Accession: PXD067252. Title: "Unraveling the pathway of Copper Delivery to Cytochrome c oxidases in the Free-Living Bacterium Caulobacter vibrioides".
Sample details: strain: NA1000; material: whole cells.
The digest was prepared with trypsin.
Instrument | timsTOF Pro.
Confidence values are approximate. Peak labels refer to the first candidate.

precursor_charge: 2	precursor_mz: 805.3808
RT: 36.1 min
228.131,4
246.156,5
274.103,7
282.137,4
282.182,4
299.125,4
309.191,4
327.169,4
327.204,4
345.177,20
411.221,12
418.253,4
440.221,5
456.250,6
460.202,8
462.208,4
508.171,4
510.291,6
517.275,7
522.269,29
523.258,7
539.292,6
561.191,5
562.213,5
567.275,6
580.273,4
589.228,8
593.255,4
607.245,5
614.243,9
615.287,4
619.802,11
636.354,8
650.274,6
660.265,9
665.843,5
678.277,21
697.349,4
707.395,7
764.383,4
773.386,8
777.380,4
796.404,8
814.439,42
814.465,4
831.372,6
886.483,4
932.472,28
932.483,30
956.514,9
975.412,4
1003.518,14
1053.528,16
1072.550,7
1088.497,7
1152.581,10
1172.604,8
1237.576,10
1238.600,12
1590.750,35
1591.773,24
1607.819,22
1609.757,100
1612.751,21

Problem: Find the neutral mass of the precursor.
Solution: The neutral mass is 1608.747 Da, from (m/z − 1.00728) × 2.

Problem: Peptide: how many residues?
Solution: Length: 15 residues.

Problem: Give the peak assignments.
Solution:
y(2) 246.16
b(3) 274.10
int PEAI 411.22
b(5) 460.20
y(4) 522.27
y(10)-17(2+) 567.28
b(6)-18 589.23
b(6) 607.25
b(7)-18 660.27
b(7) 678.28
y(13)(2+) 697.35
precursor-64(2+) 773.39
y(8) 932.48
b(10) 975.41
y(9) 1003.52
b(11) 1088.50
y(11) 1237.58
precursor 1609.76

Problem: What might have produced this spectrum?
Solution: TDGVSM(ox)APEAIFEAR (confidence 99%)

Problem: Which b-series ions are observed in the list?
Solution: b3, b5, b6, b7, b10 and b11.